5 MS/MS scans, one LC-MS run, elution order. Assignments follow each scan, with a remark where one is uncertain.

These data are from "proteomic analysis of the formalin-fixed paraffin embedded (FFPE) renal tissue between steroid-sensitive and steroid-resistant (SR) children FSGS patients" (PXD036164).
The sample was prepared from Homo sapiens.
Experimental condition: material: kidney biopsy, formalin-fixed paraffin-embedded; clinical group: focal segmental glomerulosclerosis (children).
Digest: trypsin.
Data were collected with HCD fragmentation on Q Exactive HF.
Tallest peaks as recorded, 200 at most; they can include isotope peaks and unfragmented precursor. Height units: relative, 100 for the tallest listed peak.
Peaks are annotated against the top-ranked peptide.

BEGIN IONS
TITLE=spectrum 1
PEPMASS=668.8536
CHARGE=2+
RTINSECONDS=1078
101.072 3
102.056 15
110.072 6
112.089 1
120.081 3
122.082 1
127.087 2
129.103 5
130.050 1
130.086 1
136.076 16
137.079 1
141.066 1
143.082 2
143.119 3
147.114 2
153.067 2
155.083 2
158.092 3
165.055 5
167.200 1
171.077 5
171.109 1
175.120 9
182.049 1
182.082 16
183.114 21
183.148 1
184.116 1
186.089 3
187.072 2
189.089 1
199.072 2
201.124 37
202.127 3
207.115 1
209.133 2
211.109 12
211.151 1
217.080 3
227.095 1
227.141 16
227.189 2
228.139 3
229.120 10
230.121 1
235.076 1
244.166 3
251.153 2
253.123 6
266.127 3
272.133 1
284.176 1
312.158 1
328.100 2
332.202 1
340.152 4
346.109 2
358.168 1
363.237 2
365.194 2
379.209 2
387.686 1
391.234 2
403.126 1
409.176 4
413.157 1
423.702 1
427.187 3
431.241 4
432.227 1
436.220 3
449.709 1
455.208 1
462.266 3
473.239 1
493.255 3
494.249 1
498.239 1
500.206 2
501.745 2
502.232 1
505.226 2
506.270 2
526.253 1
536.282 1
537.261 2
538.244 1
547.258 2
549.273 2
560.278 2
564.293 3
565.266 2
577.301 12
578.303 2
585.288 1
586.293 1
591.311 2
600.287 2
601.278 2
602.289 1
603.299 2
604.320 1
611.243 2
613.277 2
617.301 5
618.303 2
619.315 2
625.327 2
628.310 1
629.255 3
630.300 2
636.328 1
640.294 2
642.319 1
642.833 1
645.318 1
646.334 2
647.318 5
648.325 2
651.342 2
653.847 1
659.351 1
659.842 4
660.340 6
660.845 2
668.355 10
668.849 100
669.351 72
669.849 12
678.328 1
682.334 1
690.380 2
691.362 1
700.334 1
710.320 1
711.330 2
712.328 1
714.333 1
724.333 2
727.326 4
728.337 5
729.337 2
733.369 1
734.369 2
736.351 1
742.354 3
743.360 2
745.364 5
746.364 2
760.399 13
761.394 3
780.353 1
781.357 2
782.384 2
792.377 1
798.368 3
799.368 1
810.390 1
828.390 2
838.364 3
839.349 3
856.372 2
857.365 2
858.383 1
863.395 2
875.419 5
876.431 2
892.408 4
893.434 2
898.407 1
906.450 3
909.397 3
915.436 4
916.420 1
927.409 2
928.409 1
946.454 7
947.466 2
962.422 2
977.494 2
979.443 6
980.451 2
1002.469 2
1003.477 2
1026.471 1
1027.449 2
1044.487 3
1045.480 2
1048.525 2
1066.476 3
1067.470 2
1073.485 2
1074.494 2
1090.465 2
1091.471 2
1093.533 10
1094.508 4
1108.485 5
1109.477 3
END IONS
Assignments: 175.120 = y1; 431.241 = y4; 560.278 = y5; 647.318 = y6; 760.399 = y7; 875.419 = y8; 946.454 = y9; 1093.533 = y10; 547.258 = y10++; 625.327 = y11++; 244.166 = b2; 391.234 = b3; 462.266 = b4; 577.301 = b5; 690.380 = b6; 906.450 = b8; 977.494 = b9; 1048.525 = b10; 158.092 = y1-NH3; 272.133 = y2-NH3; 858.383 = y8-NH3; 227.141 = b2-NH3; 363.237 = a3; 659.842 = precursor-H2O++; 660.340 = precursor-NH3++; 668.849 = precursor++; 102.056 = immonium E; 120.081 = immonium F; 578.303 = b5 isotope; 648.325 = y6 isotope; 660.845 = precursor-NH3++ isotope; 669.351 = precursor++ isotope; 669.849 = precursor++ 2nd isotope; 947.466 = y9 isotope
Peptide: SK(me2)FADLSEAANR
Est. probability: 0.90
Calculated mass: 1335.6783 Da
Explained intensity: 42%

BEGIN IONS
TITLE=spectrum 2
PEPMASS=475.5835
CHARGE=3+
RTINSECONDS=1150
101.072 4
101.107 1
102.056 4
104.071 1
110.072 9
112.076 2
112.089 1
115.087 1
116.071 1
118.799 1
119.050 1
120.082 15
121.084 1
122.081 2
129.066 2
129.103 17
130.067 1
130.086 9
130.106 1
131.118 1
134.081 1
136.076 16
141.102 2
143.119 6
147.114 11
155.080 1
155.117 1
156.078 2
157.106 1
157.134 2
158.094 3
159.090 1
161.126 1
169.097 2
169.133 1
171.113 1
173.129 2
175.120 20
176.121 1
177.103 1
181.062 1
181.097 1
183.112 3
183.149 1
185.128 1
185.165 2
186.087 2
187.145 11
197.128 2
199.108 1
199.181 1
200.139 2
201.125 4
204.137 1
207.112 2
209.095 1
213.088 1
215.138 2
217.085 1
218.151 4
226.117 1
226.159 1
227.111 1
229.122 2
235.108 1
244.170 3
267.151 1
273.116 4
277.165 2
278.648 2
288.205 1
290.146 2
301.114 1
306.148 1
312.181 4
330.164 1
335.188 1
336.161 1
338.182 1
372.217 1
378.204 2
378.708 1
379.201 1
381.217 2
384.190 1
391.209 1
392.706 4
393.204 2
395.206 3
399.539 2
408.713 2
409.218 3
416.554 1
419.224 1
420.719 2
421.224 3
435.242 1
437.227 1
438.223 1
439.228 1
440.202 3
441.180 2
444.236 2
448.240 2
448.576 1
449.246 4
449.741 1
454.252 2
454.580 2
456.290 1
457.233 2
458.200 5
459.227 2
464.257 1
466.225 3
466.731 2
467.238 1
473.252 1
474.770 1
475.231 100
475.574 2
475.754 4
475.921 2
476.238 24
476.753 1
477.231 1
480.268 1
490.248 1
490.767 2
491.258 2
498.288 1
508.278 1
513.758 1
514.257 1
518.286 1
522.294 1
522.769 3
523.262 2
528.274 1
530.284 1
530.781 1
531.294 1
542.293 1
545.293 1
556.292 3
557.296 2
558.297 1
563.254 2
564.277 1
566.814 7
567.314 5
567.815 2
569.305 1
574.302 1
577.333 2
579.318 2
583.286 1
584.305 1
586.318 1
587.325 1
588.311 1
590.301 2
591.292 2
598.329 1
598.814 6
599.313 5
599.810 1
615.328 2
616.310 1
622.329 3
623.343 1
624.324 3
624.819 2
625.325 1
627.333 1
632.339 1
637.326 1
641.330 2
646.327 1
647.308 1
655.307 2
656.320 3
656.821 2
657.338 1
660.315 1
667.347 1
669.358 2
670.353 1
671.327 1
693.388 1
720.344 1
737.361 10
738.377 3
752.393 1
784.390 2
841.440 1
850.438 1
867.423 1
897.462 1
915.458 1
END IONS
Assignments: no assignments
Peptide: none found

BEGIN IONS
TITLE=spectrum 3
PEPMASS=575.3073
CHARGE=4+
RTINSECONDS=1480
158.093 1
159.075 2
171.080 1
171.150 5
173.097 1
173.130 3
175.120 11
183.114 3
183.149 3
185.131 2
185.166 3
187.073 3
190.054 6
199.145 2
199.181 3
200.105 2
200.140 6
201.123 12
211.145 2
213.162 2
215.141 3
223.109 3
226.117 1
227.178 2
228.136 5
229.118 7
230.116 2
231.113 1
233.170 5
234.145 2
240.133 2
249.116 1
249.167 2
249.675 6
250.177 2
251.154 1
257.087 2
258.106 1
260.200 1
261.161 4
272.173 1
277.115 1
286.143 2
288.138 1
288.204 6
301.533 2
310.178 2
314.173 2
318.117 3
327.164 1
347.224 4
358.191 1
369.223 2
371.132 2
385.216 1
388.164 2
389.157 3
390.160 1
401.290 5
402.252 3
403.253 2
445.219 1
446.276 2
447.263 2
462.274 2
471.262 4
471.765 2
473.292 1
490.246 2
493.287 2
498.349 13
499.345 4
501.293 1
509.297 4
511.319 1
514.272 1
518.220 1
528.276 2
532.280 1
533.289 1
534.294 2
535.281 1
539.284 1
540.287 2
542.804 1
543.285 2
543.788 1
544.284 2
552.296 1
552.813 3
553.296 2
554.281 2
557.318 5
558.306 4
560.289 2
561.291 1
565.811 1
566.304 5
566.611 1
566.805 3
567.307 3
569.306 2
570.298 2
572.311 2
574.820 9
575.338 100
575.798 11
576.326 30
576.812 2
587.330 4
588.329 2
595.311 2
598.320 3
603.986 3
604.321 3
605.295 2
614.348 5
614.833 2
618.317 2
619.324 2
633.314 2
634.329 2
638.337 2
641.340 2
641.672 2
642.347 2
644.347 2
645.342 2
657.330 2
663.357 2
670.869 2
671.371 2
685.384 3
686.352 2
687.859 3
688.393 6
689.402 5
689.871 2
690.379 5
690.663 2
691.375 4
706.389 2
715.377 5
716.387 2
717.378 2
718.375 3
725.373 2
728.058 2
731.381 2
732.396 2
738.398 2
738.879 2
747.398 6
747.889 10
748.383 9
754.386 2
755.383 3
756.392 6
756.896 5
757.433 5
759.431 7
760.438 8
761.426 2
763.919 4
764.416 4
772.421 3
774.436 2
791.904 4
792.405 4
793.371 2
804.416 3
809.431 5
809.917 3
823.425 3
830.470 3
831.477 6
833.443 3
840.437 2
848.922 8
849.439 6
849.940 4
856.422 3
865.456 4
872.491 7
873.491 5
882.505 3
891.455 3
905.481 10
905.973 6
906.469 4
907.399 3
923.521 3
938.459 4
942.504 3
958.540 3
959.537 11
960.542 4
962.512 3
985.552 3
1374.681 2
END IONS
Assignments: 175.120 = y1; 402.252 = y3; 473.292 = y4; 587.330 = y5; 715.377 = y6; 358.191 = y6++; 644.347 = y11++; 1374.681 = y12; 687.859 = y12++; 756.392 = y13++; 791.904 = y14++; 528.276 = y14+++; 848.922 = y15++; 905.481 = y16++; 603.986 = y16+++; 229.118 = b2; 856.422 = b15++; 158.093 = y1-NH3; 385.216 = y3-NH3; 570.298 = y5-NH3; 471.262 = b4-H2O; 201.123 = a2; 588.329 = y5 isotope; 604.321 = y16+++ isotope; 716.387 = y6 isotope; 756.896 = y13++ isotope; 792.405 = y14++ isotope
Peptide: VEFLLNAHSSK(me)DEVQNAVQR
Est. probability: 0.45
Lower-ranked matches: VEFLLNAHSSKDE(me)VQNAVQR [0.20]; VEFLLNAHSSKD(me)EVQNAVQR [0.15]
Positional isomers that this scan does not fully resolve.

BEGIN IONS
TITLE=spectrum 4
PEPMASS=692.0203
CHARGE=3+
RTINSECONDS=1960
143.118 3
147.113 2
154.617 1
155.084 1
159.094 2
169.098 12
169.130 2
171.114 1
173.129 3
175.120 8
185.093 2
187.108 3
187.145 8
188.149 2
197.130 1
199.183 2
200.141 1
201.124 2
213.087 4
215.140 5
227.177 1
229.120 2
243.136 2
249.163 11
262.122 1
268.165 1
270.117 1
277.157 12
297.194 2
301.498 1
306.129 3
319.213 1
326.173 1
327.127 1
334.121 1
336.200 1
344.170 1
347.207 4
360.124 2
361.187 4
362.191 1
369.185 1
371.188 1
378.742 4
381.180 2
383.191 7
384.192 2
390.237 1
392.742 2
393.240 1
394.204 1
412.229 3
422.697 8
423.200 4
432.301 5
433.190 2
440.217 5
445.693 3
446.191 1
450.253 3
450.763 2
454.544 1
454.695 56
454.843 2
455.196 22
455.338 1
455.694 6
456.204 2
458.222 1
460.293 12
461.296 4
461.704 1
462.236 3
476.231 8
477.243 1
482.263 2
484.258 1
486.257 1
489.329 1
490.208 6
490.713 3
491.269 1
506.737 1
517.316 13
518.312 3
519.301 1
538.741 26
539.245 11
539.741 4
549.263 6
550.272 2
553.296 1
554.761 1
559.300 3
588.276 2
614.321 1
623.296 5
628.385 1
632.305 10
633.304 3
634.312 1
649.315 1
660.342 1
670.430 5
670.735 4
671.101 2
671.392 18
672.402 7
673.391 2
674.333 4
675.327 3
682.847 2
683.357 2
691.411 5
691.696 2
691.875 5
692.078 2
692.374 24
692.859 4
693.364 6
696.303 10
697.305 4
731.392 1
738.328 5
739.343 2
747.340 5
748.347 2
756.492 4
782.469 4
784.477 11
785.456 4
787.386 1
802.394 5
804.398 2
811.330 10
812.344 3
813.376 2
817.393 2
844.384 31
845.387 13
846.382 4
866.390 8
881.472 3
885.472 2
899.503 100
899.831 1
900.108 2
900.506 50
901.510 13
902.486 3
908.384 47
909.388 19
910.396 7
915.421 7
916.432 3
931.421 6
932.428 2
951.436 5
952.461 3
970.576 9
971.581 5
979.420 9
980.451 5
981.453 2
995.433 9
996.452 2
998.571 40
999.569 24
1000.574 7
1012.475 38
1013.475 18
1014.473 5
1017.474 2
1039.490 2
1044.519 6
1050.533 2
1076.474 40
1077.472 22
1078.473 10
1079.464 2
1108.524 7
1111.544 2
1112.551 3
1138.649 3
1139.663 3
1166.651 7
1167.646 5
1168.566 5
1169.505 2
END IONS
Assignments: 175.120 = y1; 361.187 = y3; 462.236 = y4; 549.263 = y5; 696.303 = y6; 811.330 = y7; 908.384 = y8; 454.695 = y8++; 979.420 = y9; 1076.474 = y10; 538.741 = y10++; 588.276 = y11++; 200.141 = b2; 347.207 = b3; 460.293 = b4; 517.316 = b5; 671.392 = b7; 336.200 = b7++; 784.477 = b8; 392.742 = b8++; 899.503 = b9; 450.253 = b9++; 998.571 = b10; 632.305 = y6-CH4SO; 844.384 = y8-CH4SO; 422.697 = y8-CH4SO++; 445.693 = y8-H2O++; 915.421 = y9-CH4SO; 1012.475 = y10-CH4SO; 1111.544 = y11-CH4SO; 319.213 = a3; 432.301 = a4; 970.576 = a10; 143.118 = internal IG-CO; 169.098 = internal PA; 171.114 = internal IG; 185.093 = internal PD-CO; 197.130 = internal VP; 201.124 = internal ID-CO; 213.087 = internal PD; 229.120 = internal ID; 268.165 = internal IGP; 360.124 = internal PDM(ox); 381.180 = internal PAPD; 482.263 = internal PGIDV; 362.191 = y3 isotope; 393.240 = b8++ isotope; 423.200 = y8-CH4SO++ isotope; 446.191 = y8-H2O++ isotope; 455.196 = y8++ isotope; 455.694 = y8++ 2nd isotope; 461.296 = b4 isotope; 539.245 = y10++ isotope; 539.741 = y10++ 2nd isotope; 633.304 = y6-CH4SO isotope; 634.312 = y6-CH4SO 2nd isotope; 697.305 = y6 isotope; 845.387 = y8-CH4SO isotope; 900.506 = b9 isotope; 901.510 = b9 2nd isotope; 909.388 = y8 isotope; 910.396 = y8 2nd isotope; 916.432 = y9-CH4SO isotope; 971.581 = a10 isotope; 999.569 = b10 isotope; 1000.574 = b10 2nd isotope; 1013.475 = y10-CH4SO isotope; 1014.473 = y10-CH4SO 2nd isotope; 1077.472 = y10 isotope; 1078.473 = y10 2nd isotope
Peptide: K(me)GFIGPGIDVPAPDM(ox)STGER
Est. probability: 0.90
Calculated mass: 2073.0201 Da
Explained intensity: 69%

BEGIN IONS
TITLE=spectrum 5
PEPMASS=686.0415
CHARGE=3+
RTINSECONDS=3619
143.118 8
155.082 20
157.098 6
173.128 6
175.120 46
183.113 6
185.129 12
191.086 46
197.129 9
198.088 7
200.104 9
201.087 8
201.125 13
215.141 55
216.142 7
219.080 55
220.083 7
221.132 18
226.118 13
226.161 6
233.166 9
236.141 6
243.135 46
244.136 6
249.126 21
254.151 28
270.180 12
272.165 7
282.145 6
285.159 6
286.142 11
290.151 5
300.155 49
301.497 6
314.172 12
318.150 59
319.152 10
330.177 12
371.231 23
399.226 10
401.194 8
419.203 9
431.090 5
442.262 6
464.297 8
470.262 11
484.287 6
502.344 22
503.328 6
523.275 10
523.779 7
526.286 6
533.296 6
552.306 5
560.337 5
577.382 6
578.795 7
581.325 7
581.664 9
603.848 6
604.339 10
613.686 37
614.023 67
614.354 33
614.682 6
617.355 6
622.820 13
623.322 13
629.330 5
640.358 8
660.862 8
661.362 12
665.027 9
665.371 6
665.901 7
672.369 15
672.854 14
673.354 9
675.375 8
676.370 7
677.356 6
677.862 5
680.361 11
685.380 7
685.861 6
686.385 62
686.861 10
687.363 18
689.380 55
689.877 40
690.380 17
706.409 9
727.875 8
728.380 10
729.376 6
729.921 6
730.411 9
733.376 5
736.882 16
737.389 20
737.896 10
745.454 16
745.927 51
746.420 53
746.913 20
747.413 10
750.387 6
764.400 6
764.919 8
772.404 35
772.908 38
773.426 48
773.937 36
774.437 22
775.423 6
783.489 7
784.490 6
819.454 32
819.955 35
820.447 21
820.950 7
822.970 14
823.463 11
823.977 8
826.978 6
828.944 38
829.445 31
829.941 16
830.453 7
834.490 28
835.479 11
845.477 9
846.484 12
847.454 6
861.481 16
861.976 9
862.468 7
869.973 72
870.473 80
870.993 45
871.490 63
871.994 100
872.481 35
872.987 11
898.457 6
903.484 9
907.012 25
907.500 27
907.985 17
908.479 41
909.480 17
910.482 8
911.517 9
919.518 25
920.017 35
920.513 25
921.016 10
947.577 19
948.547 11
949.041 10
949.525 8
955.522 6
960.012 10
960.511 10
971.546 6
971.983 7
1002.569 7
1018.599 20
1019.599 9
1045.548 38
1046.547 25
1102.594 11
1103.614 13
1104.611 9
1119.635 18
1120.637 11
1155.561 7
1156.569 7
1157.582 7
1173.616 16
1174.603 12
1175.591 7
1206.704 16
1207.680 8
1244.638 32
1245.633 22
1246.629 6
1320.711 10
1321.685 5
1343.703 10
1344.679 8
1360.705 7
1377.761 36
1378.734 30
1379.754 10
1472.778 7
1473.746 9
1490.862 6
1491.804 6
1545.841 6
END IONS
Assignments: 175.120 = y1; 464.297 = y3; 577.382 = y4; 834.490 = y6; 947.577 = y7; 1018.599 = y8; 1119.635 = y9; 560.337 = y9++; 1206.704 = y10; 603.848 = y10++; 1320.711 = y11; 660.862 = y11++; 1377.761 = y12; 689.380 = y12++; 1490.862 = y13; 745.927 = y13++; 819.454 = y14++; 869.973 = y15++; 919.518 = y16++; 219.080 = b2; 318.150 = b3; 419.203 = b4; 1360.705 = y12-NH3; 861.481 = y15-NH3++; 155.082 = b2-CH4SO; 254.151 = b3-CH4SO; 401.194 = b4-H2O; 191.086 = a2; 290.151 = a3; 680.361 = precursor-NH3+++; 285.159 = internal IGN; 220.083 = b2 isotope; 319.152 = b3 isotope; 661.362 = y11++ isotope; 689.877 = y12++ isotope; 690.380 = y12++ 2nd isotope; 819.955 = y14++ isotope; 861.976 = y15-NH3++ isotope; 870.473 = y15++ isotope; 920.017 = y16++ isotope; 920.513 = y16++ 2nd isotope; 921.016 = y16++ 3rd isotope; 1019.599 = y8 isotope; 1120.637 = y9 isotope
Peptide: M(ox)AVTFIGNSTAIQELFK(me)R
Est. probability: 0.85
Calculated mass: 2055.0823 Da
Explained intensity: 31%